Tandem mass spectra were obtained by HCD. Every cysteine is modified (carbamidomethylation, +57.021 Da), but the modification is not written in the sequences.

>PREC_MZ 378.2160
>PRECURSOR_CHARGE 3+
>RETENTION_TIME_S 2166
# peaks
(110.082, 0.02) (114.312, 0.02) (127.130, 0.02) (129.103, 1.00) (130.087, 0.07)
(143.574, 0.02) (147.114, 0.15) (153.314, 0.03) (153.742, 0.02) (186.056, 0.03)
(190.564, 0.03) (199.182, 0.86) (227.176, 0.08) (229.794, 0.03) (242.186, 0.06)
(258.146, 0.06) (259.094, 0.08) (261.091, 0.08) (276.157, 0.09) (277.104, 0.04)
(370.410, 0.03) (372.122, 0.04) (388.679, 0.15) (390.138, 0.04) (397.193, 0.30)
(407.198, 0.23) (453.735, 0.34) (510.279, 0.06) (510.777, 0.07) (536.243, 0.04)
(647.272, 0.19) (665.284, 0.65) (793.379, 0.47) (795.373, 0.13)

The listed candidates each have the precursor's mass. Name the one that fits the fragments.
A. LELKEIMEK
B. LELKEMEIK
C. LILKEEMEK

C, LILKEEMEK.

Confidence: near certain
Annotated peaks: y1-H2O 129.103, a2 199.182, y5 665.284, y6 793.379, y7++ 453.735, y6++ 397.193, y3 407.198, y5-H2O 647.272, y6-NH3++ 388.679, y1 147.114, y2 276.157, int. EE 259.094, b2 227.176, int. EM 261.091, y1-NH3 130.087, y8++ isotope 510.777, y8++ 510.279, y2-H2O 258.146, int. LK 242.186, y4 536.243, int. EEM 390.138, int. EEM-H2O 372.122